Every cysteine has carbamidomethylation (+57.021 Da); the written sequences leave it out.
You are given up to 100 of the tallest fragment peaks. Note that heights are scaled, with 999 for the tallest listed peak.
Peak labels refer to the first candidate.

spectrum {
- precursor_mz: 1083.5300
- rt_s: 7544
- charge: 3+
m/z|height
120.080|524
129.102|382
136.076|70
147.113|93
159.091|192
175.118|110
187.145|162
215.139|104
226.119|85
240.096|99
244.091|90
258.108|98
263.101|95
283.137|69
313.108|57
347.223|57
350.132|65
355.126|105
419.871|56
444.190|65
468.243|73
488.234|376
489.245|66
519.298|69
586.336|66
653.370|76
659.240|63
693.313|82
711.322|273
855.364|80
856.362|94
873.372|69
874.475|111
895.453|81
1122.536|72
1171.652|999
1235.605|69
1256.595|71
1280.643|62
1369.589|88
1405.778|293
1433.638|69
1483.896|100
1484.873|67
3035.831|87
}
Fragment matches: y1 147.113, y4 519.298, y7 874.475, y10 1171.652, y10++ 586.336, y12 1405.778, b2 215.139, b8 873.372, y1-H2O 129.102, b4-H2O 444.190, b8-H2O 855.364, b8-NH3 856.362, a2 187.145, internal-PQ 226.119, internal-EQ-H2O 240.096, internal-NE 244.091, internal-EQ 258.108, internal-DF 263.101, internal-EPQI 468.243, F immonium 120.080
Peptide: TLSCPANEPQIEQDFISFPSINLQQMLK
Conf.: 90%
Modified residues: only the fixed ones
Formula: C143H226N36O46S2
Monoisotopic mass: 3247.5893 Da
Precursor error: -6.5 ppm
Bond coverage: 7 of 27
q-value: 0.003
Source protein: Protein O-glucosyltransferase 3 (Poglut3, Q566E5)
Location: 154-181
Order not shown by the fragments: T1-L2, S3-E8, P9-I16, S17-F18, P19-I21, N22-Q24, Q25-L27

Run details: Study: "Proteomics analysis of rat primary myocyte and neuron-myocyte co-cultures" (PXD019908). Source organism: Rattus norvegicus. Proteolysis: trypsin. Spectrometer: Q Exactive.